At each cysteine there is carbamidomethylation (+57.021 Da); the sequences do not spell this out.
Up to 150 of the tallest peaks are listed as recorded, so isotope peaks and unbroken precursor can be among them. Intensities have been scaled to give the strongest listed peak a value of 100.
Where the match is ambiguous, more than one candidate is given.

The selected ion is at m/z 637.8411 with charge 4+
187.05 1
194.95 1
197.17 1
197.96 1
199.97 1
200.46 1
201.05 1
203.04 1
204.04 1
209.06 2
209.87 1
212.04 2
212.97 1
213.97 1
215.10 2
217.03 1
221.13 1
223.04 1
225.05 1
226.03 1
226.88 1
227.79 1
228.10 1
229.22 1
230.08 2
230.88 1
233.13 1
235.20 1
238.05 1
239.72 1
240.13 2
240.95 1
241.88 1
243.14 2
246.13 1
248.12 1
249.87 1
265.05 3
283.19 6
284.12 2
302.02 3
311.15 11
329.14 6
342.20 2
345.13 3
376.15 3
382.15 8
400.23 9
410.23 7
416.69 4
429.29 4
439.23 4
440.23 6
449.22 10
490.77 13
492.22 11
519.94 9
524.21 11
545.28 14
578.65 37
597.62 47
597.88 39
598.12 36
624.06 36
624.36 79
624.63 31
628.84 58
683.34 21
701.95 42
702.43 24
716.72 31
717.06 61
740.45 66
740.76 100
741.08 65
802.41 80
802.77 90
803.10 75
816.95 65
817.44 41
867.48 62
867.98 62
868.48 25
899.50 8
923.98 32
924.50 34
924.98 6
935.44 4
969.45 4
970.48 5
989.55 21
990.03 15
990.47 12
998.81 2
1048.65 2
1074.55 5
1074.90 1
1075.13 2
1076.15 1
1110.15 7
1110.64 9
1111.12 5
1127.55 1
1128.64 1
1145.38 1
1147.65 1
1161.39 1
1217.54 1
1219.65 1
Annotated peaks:
| m/z | ion |
|---|---|
| 598.12 | y11(2+) |
| 899.50 | y16(2+) |
| 410.23 | b3 |
| 376.15 | b6(2+) |
| 628.84 | b10(2+) |
| 683.34 | y6-NH3 |
| 449.22 | b4-H2O |
| 382.15 | a3 |
| 439.23 | a4 |
Interpretation: FVYGKRYLDNPDAVPIDPVELK 0.90
Modified residues: none
Theoretical neutral mass: 2547.3373 Da
Precursor error: -0.8 ppm
Share of listed intensity explained: 9%
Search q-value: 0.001
From protein: Phosphatidylinositol kinase (BAE30_01640, A0A1E7Z1L7)
Taxon: Acidithiobacillus caldus
Observed mass: 2547.335 Da
Order taken from the database: F1-Y3, G4-R6, Y7-N10, D12-K22

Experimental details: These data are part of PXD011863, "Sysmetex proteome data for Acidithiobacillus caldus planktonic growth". Biological source: Acidithiobacillus caldus. Part of a biomining project studying planktonic and mineral-attached (biofilm) cells of acidophilic bacteria during chalcopyrite bioleaching, alone or in combinations and inoculation orders. This dataset holds proteomes of planktonic Acidithiobacillus caldus cells. Recorded for this sample: material: planktonic cells. The protease used was trypsin. Acquisition instrument: LTQ Orbitrap Elite. Fragment masses are of low resolution, good to about 0.5 m/z.